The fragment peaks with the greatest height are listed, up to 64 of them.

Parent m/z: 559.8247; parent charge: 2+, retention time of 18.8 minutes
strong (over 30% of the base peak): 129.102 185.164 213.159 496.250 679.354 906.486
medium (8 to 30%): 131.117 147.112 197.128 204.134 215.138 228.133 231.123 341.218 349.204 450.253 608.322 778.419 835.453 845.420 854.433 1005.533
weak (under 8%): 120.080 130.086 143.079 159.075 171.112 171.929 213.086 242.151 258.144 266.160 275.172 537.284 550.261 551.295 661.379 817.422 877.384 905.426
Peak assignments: 147.112 [y1] | 349.204 [y3] | 450.253 [y4] | 537.284 [y5] | 608.322 [y6] | 679.354 [y7] | 778.419 [y8] | 835.453 [y9] | 906.486 [y10] | 213.159 [b2] | 341.218 [b4] | 129.102 [y1-H2O] | 130.086 [y1-NH3] | 185.164 [a2] | 143.079 [internal AA] | 159.075 [internal AS] | 171.112 [internal VA] | 228.133 [internal VAG] | 242.151 [internal VAA]
ID: IVAGVAASTTTK (prob. 99%)
Error: +0.5 ppm; Protein match: Protein HIRA (hira-1, Q09589); Taxon: Caenorhabditis elegans; Stretches of unproven order: I1-V2

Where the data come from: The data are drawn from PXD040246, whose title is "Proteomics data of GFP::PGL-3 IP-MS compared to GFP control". The material is from Caenorhabditis elegans. Sample details: material: embryos; treatment: heat stress (26 °C); extract: GFP-Trap immunoprecipitation. The protease here was trypsin. Spectra were recorded on Orbitrap Exploris 480 using HCD fragmentation.